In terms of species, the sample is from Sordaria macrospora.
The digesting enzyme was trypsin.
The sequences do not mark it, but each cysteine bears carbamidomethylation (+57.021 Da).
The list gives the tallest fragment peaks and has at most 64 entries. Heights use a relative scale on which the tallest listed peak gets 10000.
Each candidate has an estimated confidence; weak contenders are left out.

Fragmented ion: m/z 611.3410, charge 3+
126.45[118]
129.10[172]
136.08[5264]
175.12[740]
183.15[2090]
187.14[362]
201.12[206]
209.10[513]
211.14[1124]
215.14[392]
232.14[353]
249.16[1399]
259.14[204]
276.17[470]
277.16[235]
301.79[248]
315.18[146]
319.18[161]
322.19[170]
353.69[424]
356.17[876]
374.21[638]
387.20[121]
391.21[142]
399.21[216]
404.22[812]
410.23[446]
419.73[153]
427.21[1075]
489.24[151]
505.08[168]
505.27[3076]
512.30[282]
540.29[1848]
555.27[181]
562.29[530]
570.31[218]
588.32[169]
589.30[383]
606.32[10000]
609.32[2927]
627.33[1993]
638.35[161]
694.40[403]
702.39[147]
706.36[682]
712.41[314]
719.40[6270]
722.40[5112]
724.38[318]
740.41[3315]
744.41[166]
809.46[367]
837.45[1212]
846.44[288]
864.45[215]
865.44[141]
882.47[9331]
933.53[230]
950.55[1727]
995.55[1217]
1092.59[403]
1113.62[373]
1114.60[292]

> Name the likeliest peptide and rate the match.
FAHALSIPIYITTQTR
How sure: confident
Also possible: none found

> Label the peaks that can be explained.
606.32 -> y5+; 882.47 -> y7+; 719.40 -> y6+; 136.08 -> immonium Y; 722.40 -> b7-H2O+; 740.41 -> b7+; 505.27 -> y4+; 609.32 -> b6-H2O+; 183.15 -> internal-IP-CO; 627.33 -> b6+; 540.29 -> b5+; 950.55 -> b9+; 249.16 -> internal-IY-CO; 995.55 -> y8+; 837.45 -> b8+; 211.14 -> internal-IP; 427.21 -> b4+; 356.17 -> b3+; 404.22 -> y3+; 175.12 -> y1+; 374.21 -> internal-PIY; 209.10 -> internal-AH; 276.17 -> y2+; 410.23 -> b8-H2O++; 694.40 -> y12-H2O++; 1092.59 -> y9+; 215.14 -> internal-IT; 589.30 -> y5-NH3+; 1113.62 -> b10+; 187.14 -> internal-IT-CO; 712.41 -> a7+; 512.30 -> a5+; 277.16 -> internal-IY; 399.21 -> a4+; 864.45 -> y7-H2O+; 201.12 -> internal-LS; 259.14 -> y2-NH3+; 322.19 -> internal-HAL; 588.32 -> y5-H2O+; 638.35 -> y11-NH3++; 865.44 -> y7-NH3+; 387.20 -> y3-NH3+

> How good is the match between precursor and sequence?
Computed m/z 611.3403, giving +1.1 ppm error.

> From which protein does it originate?
Isochorismatase-like domain-containing protein (SMACR_02264, A0A8S8ZE93), residues 100 to 115.

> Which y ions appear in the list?
y1, y2, y3, y4, y5, y6, y7, y8 and y9.

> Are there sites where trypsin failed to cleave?
The peptide contains none.